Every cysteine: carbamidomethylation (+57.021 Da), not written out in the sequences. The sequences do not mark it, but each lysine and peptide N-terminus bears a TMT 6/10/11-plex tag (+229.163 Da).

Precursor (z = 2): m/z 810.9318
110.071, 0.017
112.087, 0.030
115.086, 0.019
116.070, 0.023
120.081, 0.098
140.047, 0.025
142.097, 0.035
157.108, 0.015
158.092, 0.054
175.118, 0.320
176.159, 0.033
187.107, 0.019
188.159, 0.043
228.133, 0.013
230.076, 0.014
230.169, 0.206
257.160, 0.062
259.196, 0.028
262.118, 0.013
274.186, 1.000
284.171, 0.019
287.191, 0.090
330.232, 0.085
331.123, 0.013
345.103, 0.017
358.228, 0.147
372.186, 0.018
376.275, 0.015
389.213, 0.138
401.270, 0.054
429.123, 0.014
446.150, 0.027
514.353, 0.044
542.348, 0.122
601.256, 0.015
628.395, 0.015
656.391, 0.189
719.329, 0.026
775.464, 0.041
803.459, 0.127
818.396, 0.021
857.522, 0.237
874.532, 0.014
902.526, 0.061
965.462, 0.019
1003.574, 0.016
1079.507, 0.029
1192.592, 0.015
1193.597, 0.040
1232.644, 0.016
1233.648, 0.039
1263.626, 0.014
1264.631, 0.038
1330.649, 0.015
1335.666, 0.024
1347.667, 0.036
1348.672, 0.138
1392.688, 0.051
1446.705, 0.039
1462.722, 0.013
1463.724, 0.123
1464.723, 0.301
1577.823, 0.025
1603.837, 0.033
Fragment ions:
- y1 +R, 175.118
- y2 +V, 274.186
- y3 +D, 389.213
- y6 +TND, 719.329
- y7 +V, 818.396
- y8 +F, 965.462
- y9 +N, 1079.507
- y10 +I, 1192.592
- y11 +A, 1263.626
- b1 +G, 287.191
- b2 +A, 358.228
- b4 +AI, 542.348
- b5 +N, 656.391
- b6 +F, 803.459
- b7 +V, 902.526
- b8 +T, 1003.574
- b10 +ND, 1232.644
- b11 +D, 1347.667
- y1-H2O, 157.108
- y1-NH3, 158.092
- y2-NH3, 257.160
- y3-NH3, 372.186
- y5-NH3, 601.256
- b11-NH3, 1330.649
- a1, 259.196
- a2, 330.232
- a3, 401.270
- a4, 514.353
- a5, 628.395
- a6, 775.464
- a7, 874.532
- int. IN, 228.133
- int. ND, 230.076
- int. NF, 262.118
- int. TND, 331.123
- int. NDD, 345.103
- int. TNDD, 446.150
- imm R-NH3, 112.087
- imm F, 120.081
- whole tag, 230.169
Top candidate: GAAINFVTNDDVR (prob. 0.99)
Formula: C67[13C]4H114N19[15N]O23
Theoretical neutral mass: 1619.8470 Da
Backbone bonds with an ion: 11 of 12
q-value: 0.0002
Protein: RNA helicase (NEMVEDRAFT_v1g236625, A7RTJ5)
Protein positions: 376-388
Organism: Nematostella vectensis
Precursor neutral mass: 1619.849 Da

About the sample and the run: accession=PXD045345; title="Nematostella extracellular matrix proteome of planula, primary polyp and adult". Species of origin: Nematostella vectensis. For digestion, trypsin was used. The instrument was Q Exactive.